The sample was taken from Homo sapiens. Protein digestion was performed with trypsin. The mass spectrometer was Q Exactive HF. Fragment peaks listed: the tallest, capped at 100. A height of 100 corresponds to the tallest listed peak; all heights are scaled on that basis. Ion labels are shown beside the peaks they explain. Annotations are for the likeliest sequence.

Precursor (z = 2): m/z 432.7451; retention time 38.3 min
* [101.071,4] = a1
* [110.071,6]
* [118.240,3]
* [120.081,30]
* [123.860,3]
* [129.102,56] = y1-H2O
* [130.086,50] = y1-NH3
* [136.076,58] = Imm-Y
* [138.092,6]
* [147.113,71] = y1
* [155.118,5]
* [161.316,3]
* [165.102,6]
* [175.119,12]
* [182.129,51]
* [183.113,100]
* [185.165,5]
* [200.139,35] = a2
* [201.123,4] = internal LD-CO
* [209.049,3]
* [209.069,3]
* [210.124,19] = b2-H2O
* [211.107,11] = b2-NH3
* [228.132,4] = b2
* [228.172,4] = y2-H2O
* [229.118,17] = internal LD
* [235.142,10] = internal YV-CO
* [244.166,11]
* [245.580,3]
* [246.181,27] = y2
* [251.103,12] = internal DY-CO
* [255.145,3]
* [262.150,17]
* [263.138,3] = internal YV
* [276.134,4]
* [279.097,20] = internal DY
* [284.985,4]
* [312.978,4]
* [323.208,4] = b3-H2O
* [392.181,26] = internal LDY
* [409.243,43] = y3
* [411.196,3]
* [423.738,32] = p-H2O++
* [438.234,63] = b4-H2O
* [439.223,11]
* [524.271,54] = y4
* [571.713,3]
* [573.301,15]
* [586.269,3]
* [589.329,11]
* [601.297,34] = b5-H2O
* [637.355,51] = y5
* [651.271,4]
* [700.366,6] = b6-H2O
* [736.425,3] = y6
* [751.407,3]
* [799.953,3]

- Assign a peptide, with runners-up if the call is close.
  #1 QVLDYVK: 99%

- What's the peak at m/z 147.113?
  The ion y1 gives the peak at m/z 147.113; it corresponds to the last residue (K), charge 1+.

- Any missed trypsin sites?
  Missed cleavages: none.